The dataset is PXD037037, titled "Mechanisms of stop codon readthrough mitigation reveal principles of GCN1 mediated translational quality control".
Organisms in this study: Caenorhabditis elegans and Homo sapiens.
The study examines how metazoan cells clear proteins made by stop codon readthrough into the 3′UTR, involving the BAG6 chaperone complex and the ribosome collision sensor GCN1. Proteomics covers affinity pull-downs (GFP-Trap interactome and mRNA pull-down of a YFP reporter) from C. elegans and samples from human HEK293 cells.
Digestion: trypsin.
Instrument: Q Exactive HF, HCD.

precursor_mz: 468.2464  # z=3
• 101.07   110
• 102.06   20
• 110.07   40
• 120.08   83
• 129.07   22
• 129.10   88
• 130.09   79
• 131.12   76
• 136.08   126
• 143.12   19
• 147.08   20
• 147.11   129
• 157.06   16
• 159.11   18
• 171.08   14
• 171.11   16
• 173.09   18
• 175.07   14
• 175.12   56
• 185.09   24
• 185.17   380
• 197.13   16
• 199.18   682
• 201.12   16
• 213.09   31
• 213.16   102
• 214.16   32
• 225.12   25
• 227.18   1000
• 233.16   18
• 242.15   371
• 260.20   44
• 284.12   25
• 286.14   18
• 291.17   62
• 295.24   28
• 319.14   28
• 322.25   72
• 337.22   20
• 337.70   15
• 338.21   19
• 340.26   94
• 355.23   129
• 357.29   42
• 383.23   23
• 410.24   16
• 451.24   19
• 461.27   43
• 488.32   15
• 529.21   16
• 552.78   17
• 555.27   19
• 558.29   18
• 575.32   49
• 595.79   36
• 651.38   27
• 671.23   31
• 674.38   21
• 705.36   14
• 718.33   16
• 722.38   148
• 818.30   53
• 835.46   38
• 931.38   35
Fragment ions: 147.11 = y1 | 260.20 = y2 | 451.24 = y7 2+ | 595.79 = y10 2+ | 213.16 = b2 | 129.10 = y1-H2O | 130.09 = y1-NH3 | 185.17 = a2 | 102.06 = imm E | 110.07 = imm H | 120.08 = imm F
Best hit: LVSSDDHEFIIK
Estimated probability: 90%
Modifications: none
Chemical formula: C63H99N15O21
Monoisotopic mass: 1401.7140 Da
Share of listed intensity explained: 21%
Bond coverage: 4 of 11
Organism: Caenorhabditis elegans
Precursor neutral mass: 1401.717 Da
Residues whose order the peaks leave open: L1-V2, S3-D5, D6-I10